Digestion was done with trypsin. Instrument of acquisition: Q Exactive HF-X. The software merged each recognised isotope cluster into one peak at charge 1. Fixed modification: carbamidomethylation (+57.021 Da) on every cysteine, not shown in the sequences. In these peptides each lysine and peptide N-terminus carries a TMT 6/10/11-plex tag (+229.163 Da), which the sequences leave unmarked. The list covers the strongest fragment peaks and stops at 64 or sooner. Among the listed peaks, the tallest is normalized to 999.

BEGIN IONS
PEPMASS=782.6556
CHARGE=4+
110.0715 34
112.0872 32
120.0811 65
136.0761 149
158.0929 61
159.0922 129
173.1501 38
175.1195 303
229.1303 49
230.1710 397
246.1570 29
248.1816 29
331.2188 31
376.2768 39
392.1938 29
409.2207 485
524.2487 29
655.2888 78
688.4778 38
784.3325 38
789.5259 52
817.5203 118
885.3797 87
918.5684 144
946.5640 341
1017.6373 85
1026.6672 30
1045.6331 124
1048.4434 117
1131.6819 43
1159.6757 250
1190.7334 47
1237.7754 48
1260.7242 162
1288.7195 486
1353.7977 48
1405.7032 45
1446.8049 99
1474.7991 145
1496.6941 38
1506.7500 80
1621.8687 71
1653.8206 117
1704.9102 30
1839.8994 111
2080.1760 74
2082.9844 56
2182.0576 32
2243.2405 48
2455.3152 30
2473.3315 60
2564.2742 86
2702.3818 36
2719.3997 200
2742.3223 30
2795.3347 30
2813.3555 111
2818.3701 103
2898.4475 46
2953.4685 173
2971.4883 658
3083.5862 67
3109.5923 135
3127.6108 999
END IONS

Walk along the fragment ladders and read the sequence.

The precursor m/z of 782.6556 at charge 4+ translates to a neutral mass of 3126.593 Da.

y ladder (C-terminus first), start = water + proton (19.018):
y1 175.1195: +156.1017 = R
y2 246.1570: +71.0375 = A
y3 409.2207: +163.0637 = Y
y4 524.2487: +115.0280 = D
y5 655.2888: +131.0401 = M
y6 784.3325: +129.0437 = E
y7 885.3797: +101.0472 = T
y8 1048.4434: +163.0637 = Y
y9 1405.7032: +357.2598 = K(+229.16)
y10 1506.7500: +101.0468 = T
y11 1653.8206: +147.0706 = F
y12 1839.8994: +186.0788 = W
y14 2082.9844: +243.0850 = a gap that may be D + Q, or E + N, or G + W (this step gives no order)
y15 2182.0576: +99.0732 = V
From the final y ion to the full peptide (MH+): 945.54 = a stretch of undetermined residues

The b series goes from the N-terminus, and its starting value is a proton (1.007):
b1 331.2188: +330.2115 = T with the terminal +229.16
b2 688.4778: +357.2590 = K(+229.16)
b3 817.5203: +129.0425 = E
b4 946.5640: +129.0437 = E
b5 1045.6331: +99.0691 = V
b6 1159.6757: +114.0426 = N
b7 1288.7195: +129.0438 = E
b8 1474.7991: +186.0796 = W
b9 1621.8687: +147.0696 = F
b11 2080.1760: +458.3073 = a gap that may be K(+229.16) + T (this step gives no order)
b12 2243.2405: +163.0645 = Y
b14 2473.3315: +230.0910 = a gap that may be E + T, or M + V (this step gives no order)
b16 2719.3997: +246.0682 = a gap that may be D + M (this step gives no order)
Spacing between the final b ion and MH+ minus water: 390.19 = a stretch of undetermined residues

Spectrum assigned to TKEEVNEWFTKYTEMDYAR (calc. 3126.594 Da).

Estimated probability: 0.99
Matched peaks: 112.0872 (imm(R-NH3)) | 120.0811 (imm(F)) | 136.0761 (imm(Y)) | 158.0929 (y1-NH3) | 159.0922 (imm(W)) | 175.1195 (y1) | 229.1303 (y2-NH3) | 230.1710 (cleaved tag) | 246.1570 (y2) | 331.2188 (b1) | 392.1938 (y3-NH3) | 409.2207 (y3) | 524.2487 (y4) | 655.2888 (y5) | 688.4778 (b2) | 784.3325 (y6) | 789.5259 (a3) | 817.5203 (b3) | 885.3797 (y7) | 918.5684 (a4) | 946.5640 (b4) | 1017.6373 (a5) | 1045.6331 (b5) | 1048.4434 (y8) | 1131.6819 (a6) | 1159.6757 (b6) | 1260.7242 (a7) | 1288.7195 (b7) | 1405.7032 (y9) | 1446.8049 (a8) | 1474.7991 (b8) | 1506.7500 (y10) | 1621.8687 (b9) | 1653.8206 (y11) | 1704.9102 (b10-H2O) | 1839.8994 (y12) | 2080.1760 (b11) | 2082.9844 (y14) | 2182.0576 (y15) | 2243.2405 (b12) | 2455.3152 (b14-H2O) | 2473.3315 (b14) | 2702.3818 (b16-NH3) | 2719.3997 (b16) | 3127.6108 (precursor)